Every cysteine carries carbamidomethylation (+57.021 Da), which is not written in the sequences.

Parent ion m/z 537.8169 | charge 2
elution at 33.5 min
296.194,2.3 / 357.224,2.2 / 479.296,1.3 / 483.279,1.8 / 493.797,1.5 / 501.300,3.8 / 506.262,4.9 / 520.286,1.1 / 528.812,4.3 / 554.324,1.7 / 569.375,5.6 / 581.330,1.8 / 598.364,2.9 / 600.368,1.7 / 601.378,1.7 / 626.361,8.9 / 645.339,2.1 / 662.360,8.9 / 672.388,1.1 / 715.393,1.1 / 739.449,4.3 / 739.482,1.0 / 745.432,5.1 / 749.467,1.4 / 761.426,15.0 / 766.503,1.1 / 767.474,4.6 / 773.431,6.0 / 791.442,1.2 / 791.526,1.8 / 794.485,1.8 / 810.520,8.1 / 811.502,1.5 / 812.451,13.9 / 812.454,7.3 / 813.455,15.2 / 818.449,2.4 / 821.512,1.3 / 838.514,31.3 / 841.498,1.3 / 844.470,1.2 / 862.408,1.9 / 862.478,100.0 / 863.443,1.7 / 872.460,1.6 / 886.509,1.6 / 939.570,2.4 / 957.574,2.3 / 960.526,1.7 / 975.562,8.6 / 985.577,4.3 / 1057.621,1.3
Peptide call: VITVRPTAFA (prob. 99%)
Modifications: none
Chemical formula: C50H83N13O13
Calculated monoisotopic mass: 1073.6233 Da
Error: -3.8 ppm
Share of listed intensity explained: 65%
Bond coverage: 8 of 9
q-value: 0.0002
Source protein: Electron transfer flavoprotein subunit alpha (CCNA_00763, A0A0H3C7R1)
Specificity: one end was not made by the enzyme
Ions assigned: 506.262 = y5+ | 662.360 = y6+ | 761.426 = y7+ | 862.478 = y8+ | 975.562 = y9+ | 569.375 = b5+ | 767.474 = b7+ | 838.514 = b8+ | 985.577 = b9+ | 645.339 = y6-NH3+ | 844.470 = y8-H2O+ | 296.194 = b3-H2O+ | 749.467 = b7-H2O+ | 739.482 = a7+ | 810.520 = a8+ | 528.812 = parent-H2O++ | 357.224 = internal TVR

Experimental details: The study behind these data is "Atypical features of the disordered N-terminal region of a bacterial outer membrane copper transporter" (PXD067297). Taxon: Caulobacter vibrioides NA1000. Experimental condition: strain: NA1000; medium: PYE. Protein cleavage by trypsin. Acquired on timsTOF Pro.